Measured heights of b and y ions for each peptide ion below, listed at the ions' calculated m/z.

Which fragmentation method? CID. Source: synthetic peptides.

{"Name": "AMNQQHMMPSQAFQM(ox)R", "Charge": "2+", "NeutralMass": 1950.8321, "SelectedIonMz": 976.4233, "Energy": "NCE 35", "mz": [317.128, 322.154, 445.186, 450.213, 535.222, 556.255, 573.245, 597.281, 642.768, 668.318, 678.286, 710.304, 751.820, 754.334, 796.377, 818.363, 841.344, 875.385, 883.409, 889.367, 972.385, 980.462, 1069.438, 1111.502, 1156.470, 1242.543, 1284.528, 1355.565, 1379.602, 1502.634, 1507.660, 1630.692, 1635.719, 1749.762, 1777.728], "intensity": [2, 1, 4, 7, 1, 7, 7, 9, 4, 16, 1, 37, 1, 49, 8, 5, 100, 23, 80, 6, 1, 8, 3, 76, 3, 46, 8, 13, 36, 10, 6, 6, 1, 1, 4], "label": ["b3", "y2", "b4", "y3", "b9 2+", "y9 2+", "b5", "y4", "b11 2+", "y5", "b12 2+", "b6", "b13 2+", "y12 2+", "y6", "y13 2+", "b7", "y14 2+", "y7", "b15 2+", "b8", "y8", "b9", "y9", "b10", "y10", "b11", "b12", "y11", "b13", "y12", "b14", "y13", "y14", "b15"]}

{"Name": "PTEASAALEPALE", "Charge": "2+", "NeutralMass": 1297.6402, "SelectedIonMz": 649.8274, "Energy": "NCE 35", "mz": [199.108, 261.145, 328.150, 332.182, 399.187, 429.234, 486.219, 557.257, 558.277, 628.294, 671.361, 741.378, 742.398, 813.435, 870.420, 900.467, 967.473, 971.504, 1038.510, 1100.547, 1151.594, 1201.595], "intensity": [1, 6, 1, 2, 2, 83, 2, 13, 94, 28, 17, 100, 47, 3, 96, 2, 2, 1, 15, 1, 12, 1], "label": ["b2", "y2", "b3", "y3", "b4", "y4", "b5", "b6", "y5", "b7", "y6", "b8", "y7", "y8", "b9", "y9", "b10", "y10", "b11", "y11", "b12", "y12"]}

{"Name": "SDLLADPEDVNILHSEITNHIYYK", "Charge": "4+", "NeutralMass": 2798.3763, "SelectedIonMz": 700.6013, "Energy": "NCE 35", "mz": [203.066, 237.123, 310.176, 316.150, 351.191, 362.195, 394.205, 419.216, 423.215, 429.234, 468.902, 473.239, 500.271, 506.596, 526.282, 582.305, 586.324, 590.803, 615.298, 615.328, 634.320, 653.671, 712.351, 723.382, 729.036, 738.694, 766.883, 776.389, 810.399, 815.933, 830.743, 841.394, 872.954, 874.921, 885.098, 931.463, 938.473, 956.421, 980.002, 981.986, 1039.008, 1051.557, 1055.489, 1107.537, 1164.079, 1169.532, 1180.600, 1245.611], "intensity": [3, 1, 1, 57, 1, 1, 1, 1, 3, 44, 2, 6, 31, 4, 6, 6, 4, 3, 31, 31, 6, 4, 2, 8, 100, 2, 2, 3, 19, 6, 6, 8, 8, 3, 4, 1, 5, 5, 10, 2, 1, 1, 1, 5, 1, 3, 1, 1], "label": ["b2", "y3 2+", "y2", "b3", "y8 3+", "y5 2+", "y9 3+", "y6 2+", "y10 3+", "b4", "y11 3+", "y3", "b5", "y12 3+", "y8 2+", "y14 3+", "y4", "y9 2+", "b6", "y15 3+", "y10 2+", "y16 3+", "b7", "y5", "y18 3+", "b20 3+", "b14 2+", "b21 3+", "b15 2+", "y13 2+", "b22 3+", "b8", "y14 2+", "b16 2+", "b23 3+", "b17 2+", "y7", "b9", "y16 2+", "b18 2+", "b19 2+", "y8", "b10", "b20 2+", "b21 2+", "b11", "y9", "b22 2+"]}

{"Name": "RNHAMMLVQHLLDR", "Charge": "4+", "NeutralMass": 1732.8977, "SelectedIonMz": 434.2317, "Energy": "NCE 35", "mz": [136.079, 136.742, 175.119, 202.119, 204.609, 218.462, 240.127, 258.661, 261.149, 271.151, 285.476, 290.146, 294.171, 305.648, 318.498, 327.190, 361.185, 371.168, 375.546, 391.219, 403.230, 406.871, 408.210, 419.227, 427.710, 440.754, 442.906, 444.566, 477.244, 479.247, 482.260, 497.296, 516.314, 520.603, 526.606, 541.273, 562.816, 609.803, 610.288, 628.336, 653.373, 663.855, 666.345, 732.384, 741.328, 780.400, 781.432, 789.406, 854.412, 880.500, 953.481, 993.584, 1081.539, 1124.625], "intensity": [1, 1, 12, 1, 16, 1, 35, 2, 1, 6, 1, 5, 1, 25, 1, 19, 3, 16, 6, 16, 48, 50, 47, 12, 4, 13, 5, 16, 20, 22, 1, 26, 38, 10, 2, 17, 100, 11, 19, 78, 21, 14, 1, 1, 5, 1, 8, 1, 3, 4, 2, 1, 2, 1], "label": ["b2 2+", "b3 3+", "y1", "y3 2+", "b3 2+", "y5 3+", "b4 2+", "y4 2+", "y6 3+", "b2", "b7 3+", "y2", "y7 3+", "b5 2+", "b8 3+", "y5 2+", "b9 3+", "b6 2+", "y9 3+", "y6 2+", "y3", "b10 3+", "b3", "y10 3+", "b7 2+", "y7 2+", "y11 3+", "b11 3+", "b8 2+", "b4", "b12 3+", "y8 2+", "y4", "b13 3+", "y13 3+", "b9 2+", "y9 2+", "b10 2+", "b5", "y10 2+", "y5", "y11 2+", "b11 2+", "y12 2+", "b6", "b13 2+", "y6", "y13 2+", "b7", "y7", "b8", "y8", "b9", "y9"]}

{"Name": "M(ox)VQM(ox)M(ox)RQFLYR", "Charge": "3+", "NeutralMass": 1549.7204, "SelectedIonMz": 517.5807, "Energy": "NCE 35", "mz": [169.595, 175.119, 226.137, 247.111, 299.671, 338.182, 375.170, 413.174, 441.751, 451.266, 477.204, 522.205, 550.738, 588.786, 598.335, 607.280, 652.816, 669.240, 688.812, 702.350, 726.393, 825.342, 882.494, 953.400], "intensity": [1, 1, 1, 6, 1, 3, 4, 2, 5, 7, 3, 1, 3, 24, 6, 1, 100, 1, 1, 10, 3, 1, 1, 1], "label": ["y2 2+", "y1", "y3 2+", "b2", "y4 2+", "y2", "b3", "b6 2+", "y6 2+", "y3", "b7 2+", "b4", "b8 2+", "y8 2+", "y4", "b9 2+", "y9 2+", "b5", "b10 2+", "y10 2+", "y5", "b6", "y6", "b7"]}

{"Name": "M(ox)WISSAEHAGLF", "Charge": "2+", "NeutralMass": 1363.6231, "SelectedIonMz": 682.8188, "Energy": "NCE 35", "mz": [279.170, 334.122, 336.192, 337.169, 407.229, 416.203, 447.206, 515.227, 516.261, 534.238, 543.737, 544.288, 600.279, 609.301, 621.270, 673.330, 692.307, 744.367, 821.350, 831.400, 918.432, 958.409, 1029.446, 1031.516, 1086.467, 1199.551, 1217.595], "intensity": [3, 21, 1, 2, 4, 3, 35, 5, 9, 10, 25, 25, 100, 22, 9, 61, 1, 7, 4, 11, 52, 4, 3, 22, 9, 8, 1], "label": ["y2", "b2", "y3", "y6 2+", "y4", "y8 2+", "b3", "b9 2+", "y10 2+", "b4", "b10 2+", "y5", "b11 2+", "y11 2+", "b5", "y6", "b6", "y7", "b7", "y8", "y9", "b8", "b9", "y10", "b10", "b11", "y11"]}

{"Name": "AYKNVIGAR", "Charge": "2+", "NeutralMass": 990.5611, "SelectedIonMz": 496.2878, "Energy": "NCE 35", "mz": [175.119, 235.108, 239.126, 246.156, 258.169, 303.178, 315.190, 345.203, 363.203, 379.238, 409.232, 416.262, 460.769, 477.246, 515.330, 576.314, 629.373, 689.398, 746.420, 757.468, 817.457, 920.531], "intensity": [6, 4, 1, 2, 1, 19, 1, 1, 3, 70, 1, 38, 18, 11, 27, 12, 100, 8, 1, 23, 3, 1], "label": ["y1", "b2", "b4 2+", "y2", "y5 2+", "y3", "y6 2+", "b6 2+", "b3", "y7 2+", "b8 2+", "y4", "y8 2+", "b4", "y5", "b5", "y6", "b6", "b7", "y7", "b8", "y8"]}

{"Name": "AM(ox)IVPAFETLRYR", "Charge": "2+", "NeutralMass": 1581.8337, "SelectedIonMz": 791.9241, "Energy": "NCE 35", "mz": [332.164, 338.182, 419.233, 431.232, 492.767, 494.283, 528.285, 528.285, 576.812, 599.322, 607.367, 623.337, 626.346, 682.888, 704.868, 708.415, 746.391, 756.406, 837.458, 875.433, 976.481, 984.526, 1055.563, 1089.565, 1152.616, 1245.666, 1251.684, 1364.769, 1408.729], "intensity": [27, 9, 2, 10, 6, 5, 6, 6, 100, 11, 4, 1, 19, 19, 5, 44, 55, 13, 7, 8, 1, 8, 5, 2, 90, 5, 4, 2, 11], "label": ["b3", "y2", "y6 2+", "b4", "y7 2+", "y3", "b5", "y8 2+", "y9 2+", "b6", "y4", "b11 2+", "y10 2+", "y11 2+", "b12 2+", "y5", "b7", "y12 2+", "y6", "b8", "b9", "y7", "y8", "b10", "y9", "b11", "y10", "y11", "b12"]}

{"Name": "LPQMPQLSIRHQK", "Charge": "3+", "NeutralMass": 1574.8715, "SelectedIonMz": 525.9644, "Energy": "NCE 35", "mz": [211.144, 275.171, 339.203, 341.211, 384.727, 412.230, 441.269, 470.243, 505.299, 553.825, 567.296, 568.331, 582.832, 619.345, 651.361, 681.415, 683.375, 695.354, 715.390, 731.901, 768.448, 808.439, 881.532, 895.471, 1009.590, 1106.643, 1164.656, 1301.715], "intensity": [7, 2, 4, 1, 3, 2, 4, 9, 4, 57, 1, 2, 2, 46, 10, 2, 100, 4, 8, 38, 3, 1, 1, 1, 1, 1, 1, 1], "label": ["b2", "y2", "b3", "y5 2+", "y6 2+", "y3", "y7 2+", "b4", "y8 2+", "y9 2+", "b5", "y4", "b10 2+", "y10 2+", "b11 2+", "y5", "y11 2+", "b6", "b12 2+", "y12 2+", "y6", "b7", "y7", "b8", "y8", "y9", "b10", "b11"]}

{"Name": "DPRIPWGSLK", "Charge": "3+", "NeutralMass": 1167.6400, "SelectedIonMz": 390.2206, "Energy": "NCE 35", "mz": [147.113, 174.118, 185.098, 213.087, 241.640, 260.197, 290.166, 295.668, 344.195, 347.229, 369.188, 383.206, 404.250, 411.716, 455.233, 478.787, 482.272, 511.775, 527.314, 579.325, 590.330, 687.382, 765.404, 800.466, 822.426, 909.458], "intensity": [8, 1, 10, 5, 5, 10, 40, 6, 89, 17, 100, 54, 97, 6, 6, 22, 74, 12, 15, 6, 36, 15, 2, 1, 1, 1], "label": ["y1", "y3 2+", "b3 2+", "b2", "b4 2+", "y2", "b5 2+", "y5 2+", "y6 2+", "y3", "b3", "b6 2+", "y4", "b7 2+", "b8 2+", "y8 2+", "b4", "b9 2+", "y9 2+", "b5", "y5", "y6", "b6", "y7", "b7", "b8"]}

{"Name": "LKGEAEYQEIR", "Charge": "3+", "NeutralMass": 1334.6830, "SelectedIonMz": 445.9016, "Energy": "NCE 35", "mz": [175.119, 209.126, 214.629, 242.186, 250.147, 273.156, 288.203, 299.208, 314.669, 354.687, 396.200, 417.246, 419.209, 428.250, 454.727, 460.230, 499.287, 519.249, 524.751, 545.304, 547.759, 581.293, 611.807, 628.330, 708.367, 791.393, 837.410, 908.447, 919.452, 1048.495, 1094.511], "intensity": [10, 1, 1, 13, 2, 17, 28, 1, 29, 85, 55, 100, 6, 13, 4, 35, 11, 1, 23, 82, 11, 7, 4, 61, 27, 15, 1, 1, 2, 1, 1], "label": ["y1", "y3 2+", "b4 2+", "b2", "b5 2+", "y4 2+", "y2", "b3", "b6 2+", "y5 2+", "b7 2+", "y3", "y6 2+", "b4", "y7 2+", "b8 2+", "b5", "y8 2+", "b9 2+", "y4", "y9 2+", "b10 2+", "y10 2+", "b6", "y5", "b7", "y6", "y7", "b8", "b9", "y9"]}